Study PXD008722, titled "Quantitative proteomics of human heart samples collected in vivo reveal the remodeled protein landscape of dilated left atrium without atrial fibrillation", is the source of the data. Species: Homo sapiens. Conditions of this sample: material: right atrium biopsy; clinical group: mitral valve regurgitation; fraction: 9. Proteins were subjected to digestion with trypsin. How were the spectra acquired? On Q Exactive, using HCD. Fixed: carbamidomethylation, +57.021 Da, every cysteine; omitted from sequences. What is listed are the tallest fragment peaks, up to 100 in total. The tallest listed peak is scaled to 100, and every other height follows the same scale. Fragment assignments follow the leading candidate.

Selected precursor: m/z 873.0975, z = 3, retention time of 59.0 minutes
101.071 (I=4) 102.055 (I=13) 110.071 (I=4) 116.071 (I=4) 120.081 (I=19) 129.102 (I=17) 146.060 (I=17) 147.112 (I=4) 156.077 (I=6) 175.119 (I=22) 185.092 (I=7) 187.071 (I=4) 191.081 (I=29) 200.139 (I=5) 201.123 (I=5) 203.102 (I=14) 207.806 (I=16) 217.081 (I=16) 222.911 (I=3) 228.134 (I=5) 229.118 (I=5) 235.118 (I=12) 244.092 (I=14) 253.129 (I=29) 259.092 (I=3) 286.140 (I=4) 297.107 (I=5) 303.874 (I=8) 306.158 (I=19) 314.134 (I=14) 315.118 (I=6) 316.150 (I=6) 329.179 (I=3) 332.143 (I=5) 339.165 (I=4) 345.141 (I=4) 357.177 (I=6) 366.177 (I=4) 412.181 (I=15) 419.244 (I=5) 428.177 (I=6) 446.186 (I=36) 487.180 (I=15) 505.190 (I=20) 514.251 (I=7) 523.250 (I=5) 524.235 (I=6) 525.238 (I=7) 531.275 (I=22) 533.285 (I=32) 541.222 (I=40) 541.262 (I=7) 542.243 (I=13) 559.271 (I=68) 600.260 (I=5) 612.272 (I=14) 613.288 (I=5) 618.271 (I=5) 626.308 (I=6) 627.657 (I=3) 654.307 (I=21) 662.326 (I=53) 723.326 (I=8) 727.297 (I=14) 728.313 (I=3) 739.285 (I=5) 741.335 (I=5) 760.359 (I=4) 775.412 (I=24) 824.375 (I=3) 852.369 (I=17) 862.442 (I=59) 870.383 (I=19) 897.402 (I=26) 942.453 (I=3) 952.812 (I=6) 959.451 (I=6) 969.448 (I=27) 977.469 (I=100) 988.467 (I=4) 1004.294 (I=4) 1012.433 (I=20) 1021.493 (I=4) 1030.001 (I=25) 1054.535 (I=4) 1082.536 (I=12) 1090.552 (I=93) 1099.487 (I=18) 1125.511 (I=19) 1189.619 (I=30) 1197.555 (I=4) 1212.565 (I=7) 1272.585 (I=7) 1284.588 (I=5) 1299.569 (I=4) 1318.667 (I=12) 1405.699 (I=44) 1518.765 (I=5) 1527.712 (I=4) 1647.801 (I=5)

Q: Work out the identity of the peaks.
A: y1 (175.119), y2 (306.158), y3 (419.244), y4 (533.285), y5 (662.326), y6 (775.412), y7 (862.442), y8 (977.469), y9 (1090.552), y10 (1189.619), y11 (1318.667), y12 (1405.699), y13 (1518.765), y19++ (1030.001), b2 (203.102), b3 (332.143), b4 (446.186), b5 (559.271), b11 (1099.487), b12 (1212.565), b15 (1527.712), y8-H2O (959.451), y19-NH3++ (1021.493), b2-H2O (185.092), b3-H2O (314.134), b4-H2O (428.177), b5-H2O (541.262), b5-NH3 (542.243), b9-NH3 (824.375), a5 (531.275), internal NI-CO (200.139), internal IS (201.123), internal SE (217.081), internal NI (228.134), internal EV (229.118), internal EN (244.092), internal EE (259.092), internal SEV (316.150), internal ENI-H2O (339.165), internal TEN (345.141), internal ENI (357.177), internal PGGAE (412.181), internal PGGAEE (541.222), immonium E (102.055)

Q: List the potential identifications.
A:
* TTENIPGGAEEISEVLDSLENLMR	99%

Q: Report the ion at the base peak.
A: At m/z 977.469 the ion is y8, which denotes the last 8 residues (DSLENLMR), charge 1+.

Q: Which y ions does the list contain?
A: y1, y2, y3, y4, y5, y6, y7, y8, y9, y10, y11, y12, y13 and y19.

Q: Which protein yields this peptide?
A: Dystrophin (DMD, P11532), residues 1291 to 1314.